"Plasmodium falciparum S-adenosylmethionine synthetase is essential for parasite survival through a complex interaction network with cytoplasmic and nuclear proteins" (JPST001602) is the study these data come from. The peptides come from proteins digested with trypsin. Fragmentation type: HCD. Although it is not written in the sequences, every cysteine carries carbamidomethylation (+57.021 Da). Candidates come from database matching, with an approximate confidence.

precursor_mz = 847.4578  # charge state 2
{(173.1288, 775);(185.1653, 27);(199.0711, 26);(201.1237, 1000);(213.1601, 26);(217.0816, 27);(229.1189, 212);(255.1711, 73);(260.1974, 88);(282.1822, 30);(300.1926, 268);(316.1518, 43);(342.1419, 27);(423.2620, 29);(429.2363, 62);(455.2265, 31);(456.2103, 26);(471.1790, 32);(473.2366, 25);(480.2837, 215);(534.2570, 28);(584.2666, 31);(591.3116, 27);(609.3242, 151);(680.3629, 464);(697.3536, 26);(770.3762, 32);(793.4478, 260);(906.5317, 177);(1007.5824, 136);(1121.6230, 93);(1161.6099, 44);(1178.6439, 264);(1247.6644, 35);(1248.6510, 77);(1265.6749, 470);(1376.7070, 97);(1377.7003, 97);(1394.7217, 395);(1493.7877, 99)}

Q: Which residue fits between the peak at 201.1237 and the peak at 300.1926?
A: The gap is 99.0689, which matches valine (V), residue mass 99.0684.

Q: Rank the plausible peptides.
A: SLVESGNTLIAEGYLK
Assignment confidence: confident
Other possibilities: nothing close

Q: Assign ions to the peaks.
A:
- a2, 173.1288
- int LV-CO, 185.1653
- int ES-H2O, 199.0711
- b2, 201.1237
- int LV, 213.1601
- int ES, 217.0816
- int VE, 229.1189
- y2, 260.1974
- b3-H2O, 282.1822
- b3, 300.1926
- int VES, 316.1518
- y3, 423.2620
- b4, 429.2363
- y4, 480.2837
- y5-H2O, 591.3116
- y5, 609.3242
- y6, 680.3629
- b8-H2O, 770.3762
- y7, 793.4478
- y8, 906.5317
- y9, 1007.5824
- y10, 1121.6230
- y11-NH3, 1161.6099
- y11, 1178.6439
- y12-H2O, 1247.6644
- y12-NH3, 1248.6510
- y12, 1265.6749
- y13-H2O, 1376.7070
- y13-NH3, 1377.7003
- y13, 1394.7217
- y14, 1493.7877

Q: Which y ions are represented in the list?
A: y2, y3, y4, y5, y6, y7, y8, y9, y10, y11, y12, y13 and y14.

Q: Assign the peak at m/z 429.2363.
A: Peak at m/z 429.2363, assigned b4: the first 4 residues (SLVE), charge 1+.